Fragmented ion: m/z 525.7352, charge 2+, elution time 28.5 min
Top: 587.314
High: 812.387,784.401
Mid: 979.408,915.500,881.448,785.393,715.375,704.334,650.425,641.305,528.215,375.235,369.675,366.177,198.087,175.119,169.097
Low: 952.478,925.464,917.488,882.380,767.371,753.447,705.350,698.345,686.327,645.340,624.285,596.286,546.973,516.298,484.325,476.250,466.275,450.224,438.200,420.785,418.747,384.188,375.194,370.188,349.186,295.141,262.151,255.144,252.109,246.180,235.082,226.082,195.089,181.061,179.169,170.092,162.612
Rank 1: APS(ph)QPDLSR
Chance of being right: 99%
Modified residues: phosphorylation on S3 | Cleavages seen: 6 of 8 | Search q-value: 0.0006 | Observed mass: 1049.456 Da | Residues the ladder does not order: A1-P2, P5-D6
Annotation: b2 = 169.097; y1 = 175.119; y2 = 262.151; y6-H2O++ = 349.186; b4-H3PO4 = 366.177; y3 = 375.235; y5 = 587.314; y6-NH3 = 698.345; y6 = 715.375; y7-H3PO4 = 784.401; y8-H3PO4 = 881.448

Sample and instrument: The analysed material came from Carassius carassius. Sample conditions: material: brain; extract: phosphopeptides (TiO2 enrichment). Digestion enzyme: trypsin. MS used: Q Exactive.